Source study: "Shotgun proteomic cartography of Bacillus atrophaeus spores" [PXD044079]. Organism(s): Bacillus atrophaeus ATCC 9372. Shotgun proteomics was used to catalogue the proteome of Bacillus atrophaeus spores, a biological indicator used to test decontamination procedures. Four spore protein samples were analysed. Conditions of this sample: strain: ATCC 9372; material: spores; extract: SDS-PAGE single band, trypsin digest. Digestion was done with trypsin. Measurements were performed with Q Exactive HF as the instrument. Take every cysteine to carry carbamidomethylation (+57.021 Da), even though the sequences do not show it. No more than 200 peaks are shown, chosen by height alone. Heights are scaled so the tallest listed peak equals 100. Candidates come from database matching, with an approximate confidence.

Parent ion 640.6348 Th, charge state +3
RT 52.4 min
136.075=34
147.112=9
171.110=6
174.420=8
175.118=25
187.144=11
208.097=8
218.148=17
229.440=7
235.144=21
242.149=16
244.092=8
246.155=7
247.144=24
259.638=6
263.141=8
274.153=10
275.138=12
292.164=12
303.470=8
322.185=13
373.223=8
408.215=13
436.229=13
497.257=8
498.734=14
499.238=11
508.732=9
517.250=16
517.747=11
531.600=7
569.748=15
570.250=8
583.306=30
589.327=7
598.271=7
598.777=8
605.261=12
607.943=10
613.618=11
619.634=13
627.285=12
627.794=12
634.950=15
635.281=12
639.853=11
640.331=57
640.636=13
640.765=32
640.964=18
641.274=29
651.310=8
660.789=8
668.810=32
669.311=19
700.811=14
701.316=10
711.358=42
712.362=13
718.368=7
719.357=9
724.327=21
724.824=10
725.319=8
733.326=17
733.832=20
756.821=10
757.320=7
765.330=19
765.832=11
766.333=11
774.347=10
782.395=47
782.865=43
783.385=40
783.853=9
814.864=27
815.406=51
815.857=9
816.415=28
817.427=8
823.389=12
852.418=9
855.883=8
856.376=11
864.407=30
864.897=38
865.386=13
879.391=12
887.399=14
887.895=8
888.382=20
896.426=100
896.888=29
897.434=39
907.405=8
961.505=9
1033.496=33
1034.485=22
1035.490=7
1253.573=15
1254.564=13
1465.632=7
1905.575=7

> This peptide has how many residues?
Length: 15 residues.

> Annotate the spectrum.
175.118: y1 +R, 322.185: y2 +F, 436.229: y3 +N, 583.306: y4 +F, 711.358: y5 +Q, 782.395: y6 +A, 896.426: y7 +N, 1033.496: y8 +H, 517.250: y8^2, 598.777: y9^2 +Y, 1253.573: y10 +G, 627.285: y10^2, 700.811: y11^2 +M[Oxidation], 765.330: y12^2 +E, 814.864: y13^2 +V, 292.164: b2 +KY, 724.327: b6, 887.399: b7 +Y, 569.748: b9^2 +HN, 605.261: b10^2 +A, 879.391: y7-17, 508.732: y8-17^2, 668.810: y11-64^2, 756.821: y12-17^2, 782.865: y13-64^2, 274.153: b2-18, 275.138: b2-17, 373.223: b3-18, 660.789: b11-17^2, 733.832: b12-18^2, 634.950: p-17^3, 235.144: internal YV-28, 263.141: internal YV, 136.075: immonium Y, 570.250: b9^2 iso1, 635.281: p-17^3 iso1, 669.311: y11-64^2 iso1, 701.316: y11^2 iso1, 712.362: y5 iso1, 757.320: y12-17^2 iso1, 765.832: y12^2 iso1, 766.333: y12^2 iso2, 897.434: y7 iso1

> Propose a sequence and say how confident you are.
{"KYVEM[Oxidation]GYHNAQFNFR": 0.99}